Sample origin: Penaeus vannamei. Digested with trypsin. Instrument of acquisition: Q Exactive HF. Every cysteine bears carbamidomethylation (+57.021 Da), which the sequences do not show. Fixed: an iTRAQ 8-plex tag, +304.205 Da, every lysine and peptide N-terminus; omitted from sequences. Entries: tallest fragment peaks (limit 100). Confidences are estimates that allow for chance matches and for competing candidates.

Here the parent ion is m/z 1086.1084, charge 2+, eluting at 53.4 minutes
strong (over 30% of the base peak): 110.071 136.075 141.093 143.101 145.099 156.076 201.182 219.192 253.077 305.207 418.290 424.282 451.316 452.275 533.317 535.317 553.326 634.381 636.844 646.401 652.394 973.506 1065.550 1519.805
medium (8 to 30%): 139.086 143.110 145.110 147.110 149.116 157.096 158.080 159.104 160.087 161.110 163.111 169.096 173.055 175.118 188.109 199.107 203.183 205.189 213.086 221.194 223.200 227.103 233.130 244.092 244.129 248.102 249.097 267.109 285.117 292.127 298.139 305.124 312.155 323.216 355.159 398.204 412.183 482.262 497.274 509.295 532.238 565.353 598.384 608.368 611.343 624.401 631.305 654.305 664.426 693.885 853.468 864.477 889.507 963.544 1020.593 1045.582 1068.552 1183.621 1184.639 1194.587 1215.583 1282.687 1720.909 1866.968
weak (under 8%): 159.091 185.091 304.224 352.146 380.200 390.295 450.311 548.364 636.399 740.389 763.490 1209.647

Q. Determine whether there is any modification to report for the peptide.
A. No, nothing to report.

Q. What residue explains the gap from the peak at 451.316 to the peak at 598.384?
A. Taking the difference yields 147.068, in agreement with phenylalanine (F), residue mass 147.068.

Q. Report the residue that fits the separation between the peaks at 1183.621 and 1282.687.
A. With a residue mass of 99.068, valine (V) matches the gap of 99.066.

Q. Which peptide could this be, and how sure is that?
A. FTVPDVYGVYQFK
Chance of being right: 0.99

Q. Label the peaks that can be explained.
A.
136.08,imm. Y
312.16,internal VPD
424.28,a1+
451.32,y1+
452.28,b1+
532.24,internal PDVYG
535.32,b2-H2O+
553.33,b2+
598.38,y2+
624.40,a3+
631.31,internal PDVYGV
634.38,b3-H2O+
652.39,b3+
864.48,b5+
889.51,y4+
963.54,b6+
1045.58,y6+
1183.62,b8+
1282.69,b9+
1519.81,y10+
1720.91,b12+

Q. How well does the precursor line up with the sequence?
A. The mass error is +4.5 ppm, as the calculated m/z is 1086.1035.

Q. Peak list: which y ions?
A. y1, y2, y4, y6 and y10.

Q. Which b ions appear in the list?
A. b1, b2, b3, b5, b6, b8, b9 and b12.